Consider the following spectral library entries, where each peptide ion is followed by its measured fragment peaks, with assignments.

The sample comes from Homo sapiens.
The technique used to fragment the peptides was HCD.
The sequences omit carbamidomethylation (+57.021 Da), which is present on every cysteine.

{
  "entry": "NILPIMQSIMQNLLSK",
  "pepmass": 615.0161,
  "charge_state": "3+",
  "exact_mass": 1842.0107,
  "mz_array": [129.103,130.087,138.092,141.103,147.114,149.076,155.119,169.135,173.130,181.062,183.115,183.151,198.089,200.141,201.125,211.110,211.146,216.101,216.136,225.100,226.084,228.136,228.173,234.147,236.178,243.082,243.110,245.134,260.109,263.141,266.152,280.168,282.183,296.199,297.161,311.174,312.104,313.225,323.210,324.194,324.230,325.192,329.131,338.185,339.168,341.221,342.187,347.141,347.231,352.226,356.196,359.214,373.193,374.152,393.254,409.284,417.234,438.275,442.210,451.270,452.253,455.276,459.242,460.317,469.282,470.248,487.236,523.373,524.297,534.335,539.269,551.360,555.296,557.268,572.323,574.360,583.330,600.323,652.354,665.373,669.345,670.360,682.401,684.411,685.397,687.362,702.420,784.412,798.411,816.444,833.462,879.484,880.474,897.492,946.551,1016.560,1033.579,1144.615,1161.639,1292.680],
  "intensity_array": [7,4,2,8,6,3,13,3,6,2,14,24,4,100,2,2,24,1,5,2,2,45,2,21,2,3,4,2,13,2,2,2,6,3,2,3,2,2,7,4,5,3,5,2,4,36,9,3,12,1,5,3,2,7,4,1,2,7,3,2,2,3,2,6,2,12,6,1,2,2,8,8,2,3,3,14,3,3,8,2,3,5,3,4,12,2,15,1,3,2,31,2,2,2,6,1,9,3,2,4],
  "assignment": ["y1-H2O","y1-NH3","","","y1","","","","SI-CO internal","","SI-H2O internal","LP-CO internal","QS-H2O internal","a2","SI internal","b2-NH3","LP internal","QS internal","y2-H2O","","","b2","","y2","","","QN internal","IM internal","MQ internal","","","","","","","","","a3","b3-H2O","b3-NH3","ILP internal","","MQS-H2O internal","","","b3","PIM internal","MQS internal","y3","","QNL internal","","IMQ internal","MQN internal","","","y7^2","b4","","","","LPIM internal","","y4","QNLL internal","PIMQ internal","IMQN internal","","","b5-NH3","","b5","","","y10-H2O^2","y5","","","","b6-NH3","","","b6","y6-H2O","y6-NH3","","y6","","","","y7","b8-H2O","b8-NH3","b8","y8","y9-NH3","y9","y10-NH3","y10","y11"]
}
Posterior probability: 99%